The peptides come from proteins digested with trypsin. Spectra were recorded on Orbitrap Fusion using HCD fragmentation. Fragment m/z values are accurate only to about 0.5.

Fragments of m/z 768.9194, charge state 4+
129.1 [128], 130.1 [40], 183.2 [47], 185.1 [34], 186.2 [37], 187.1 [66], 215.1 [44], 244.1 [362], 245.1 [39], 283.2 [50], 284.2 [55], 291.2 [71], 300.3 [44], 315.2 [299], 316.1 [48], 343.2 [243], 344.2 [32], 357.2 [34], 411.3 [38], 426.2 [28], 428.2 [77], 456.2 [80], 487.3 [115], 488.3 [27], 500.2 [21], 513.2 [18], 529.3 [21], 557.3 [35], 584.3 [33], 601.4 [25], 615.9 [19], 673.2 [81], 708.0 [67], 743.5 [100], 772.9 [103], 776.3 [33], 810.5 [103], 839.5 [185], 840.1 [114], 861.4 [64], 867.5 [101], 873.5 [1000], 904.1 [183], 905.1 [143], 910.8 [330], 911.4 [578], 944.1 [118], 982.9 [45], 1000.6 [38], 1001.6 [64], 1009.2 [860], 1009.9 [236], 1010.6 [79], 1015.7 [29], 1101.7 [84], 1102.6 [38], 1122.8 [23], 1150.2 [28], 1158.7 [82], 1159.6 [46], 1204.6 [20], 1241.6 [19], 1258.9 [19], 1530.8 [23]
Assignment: AGDVITSLNGKPISSFAALRAQVGTMPVGSK - 99%
Mods: none
Theoretical neutral mass: 3071.6438 Da
Precursor mass error: +1.5 ppm
Bond coverage: 15 of 30
Peak identities:
- 129.1: b2
- 244.1: b3
- 291.2: y3
- 315.2: a4
- 343.2: b4
- 428.2: a5
- 456.2: b5
- 487.3: y5
- 488.3: y5+i
- 557.3: b6
- 601.4: y6-NH3
- 673.2: y20³⁺
- 708.0: y14²⁺
- 743.5: y15²⁺
- 772.9: y23³⁺
- 776.3: y8
- 810.5: y24³⁺
- 839.5: y25³⁺
- 867.5: y26-H2O³⁺ or y26-NH3³⁺
- 873.5: y26³⁺
- 904.1: y18²⁺
- 910.8: y27³⁺
- 944.1: y28³⁺
- 1009.2: y20²⁺
- 1101.7: y22²⁺
- 1158.7: y23²⁺